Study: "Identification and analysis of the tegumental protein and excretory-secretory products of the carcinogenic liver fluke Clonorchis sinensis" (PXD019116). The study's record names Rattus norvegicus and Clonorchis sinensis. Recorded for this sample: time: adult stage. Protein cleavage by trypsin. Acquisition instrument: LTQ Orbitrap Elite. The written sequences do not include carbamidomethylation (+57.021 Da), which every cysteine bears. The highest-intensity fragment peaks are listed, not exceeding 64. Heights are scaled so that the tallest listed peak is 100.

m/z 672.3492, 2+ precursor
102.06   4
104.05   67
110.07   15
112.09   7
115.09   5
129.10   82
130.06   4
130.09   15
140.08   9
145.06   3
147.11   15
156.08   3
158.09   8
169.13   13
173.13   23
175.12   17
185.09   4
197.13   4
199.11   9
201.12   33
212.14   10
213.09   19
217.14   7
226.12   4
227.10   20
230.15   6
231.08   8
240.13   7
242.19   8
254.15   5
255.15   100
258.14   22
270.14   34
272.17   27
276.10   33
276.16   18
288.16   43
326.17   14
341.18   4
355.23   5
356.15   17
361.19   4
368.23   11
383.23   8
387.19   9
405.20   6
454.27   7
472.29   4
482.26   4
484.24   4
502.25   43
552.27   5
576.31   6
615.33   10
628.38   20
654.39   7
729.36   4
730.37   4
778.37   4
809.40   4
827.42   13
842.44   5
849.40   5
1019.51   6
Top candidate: SGMIKPDLPEEK
Estimated confidence: 0.99
Modified residues: none
Elemental formula: C58H98N14O20S
Calculated mass: 1342.6803 Da
Intensity explained: 43%
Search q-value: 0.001
Termini: one end was not made by the enzyme
Order not shown by the fragments: S1-G2, I4-K5
Fragment assignments: {"immonium E": 102.06, "immonium M": 104.05, "y1-H2O": 129.10, "y1-NH3": 130.09, "b2": 145.06, "y1": 147.11, "y2-H2O": 258.14, "b3": 276.10, "y2": 276.16, "int. PDL": 326.17, "int. KPD": 341.18, "int. PEE": 356.15, "y3-H2O": 387.19, "y3": 405.20, "int. IKPD": 454.27, "y4-H2O": 484.24, "y4": 502.25, "int. PDLPE": 552.27, "y5": 615.33, "b7": 729.36, "y6": 730.37, "y7-H2O": 809.40, "y7": 827.42, "b8": 842.44}